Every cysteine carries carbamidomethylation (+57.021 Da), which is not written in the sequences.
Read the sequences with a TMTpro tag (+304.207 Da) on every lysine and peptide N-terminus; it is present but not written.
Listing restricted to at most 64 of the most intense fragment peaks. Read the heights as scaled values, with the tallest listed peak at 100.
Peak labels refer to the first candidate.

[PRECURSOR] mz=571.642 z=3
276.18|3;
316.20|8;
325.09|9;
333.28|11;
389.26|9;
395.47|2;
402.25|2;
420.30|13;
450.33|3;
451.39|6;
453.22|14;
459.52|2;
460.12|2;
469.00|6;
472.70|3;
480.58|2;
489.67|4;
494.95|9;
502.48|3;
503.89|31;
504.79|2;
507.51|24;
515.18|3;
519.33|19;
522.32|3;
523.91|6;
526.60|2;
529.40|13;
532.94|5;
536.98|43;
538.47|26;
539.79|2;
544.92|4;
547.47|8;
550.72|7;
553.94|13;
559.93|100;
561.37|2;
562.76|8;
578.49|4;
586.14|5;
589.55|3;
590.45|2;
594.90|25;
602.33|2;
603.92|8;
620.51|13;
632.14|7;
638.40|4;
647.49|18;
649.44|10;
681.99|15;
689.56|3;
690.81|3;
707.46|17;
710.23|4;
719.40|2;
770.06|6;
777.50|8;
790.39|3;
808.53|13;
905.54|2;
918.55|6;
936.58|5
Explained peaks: {"b7 2+": 503.89, "b8-H2O 2+": 538.47, "b9-H2O 2+": 594.90, "b10 2+": 647.49, "y7": 707.46, "b11-H2O 2+": 681.99, "y6": 620.51, "y8": 808.53, "y4": 420.30, "y3": 333.28, "b4": 649.44, "b5 2+": 389.26, "b7-H2O 2+": 494.95, "b8 2+": 547.47, "b5": 777.50, "b9 2+": 603.92, "y3-NH3": 316.20, "b13 2+": 770.06, "y9-H2O": 918.55, "y9 2+": 469.00, "y10 2+": 532.94, "y9": 936.58, "b3": 578.49, "y2": 276.18, "b6": 905.54, "y4-H2O": 402.25}
Ranking: {"ATTAQQTSLSSGTR": 0.99}
PTMs: only the fixed ones; Elemental formula: C63[13C]7H122N20[15N]2O27; Explained intensity: 45%; Bonds covered: 11 of 13; Protein match: SURP and G-patch domain-containing protein 2 (Sugp2, Q8CH09); Residues: 679-692; Residues whose order the peaks leave open: A1-T3

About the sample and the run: Organism: Mus musculus. Sample details: material: retina; mixed conditions: nine mouse strains at 4, 12 and 18 months, both sexes, plus pooled carrier channel. The protein sample was treated with trypsin for digestion. The peptide ions were fragmented by CID; the mass spectrometer was Orbitrap Eclipse. MS2 resolution: low (0.5 m/z tolerance).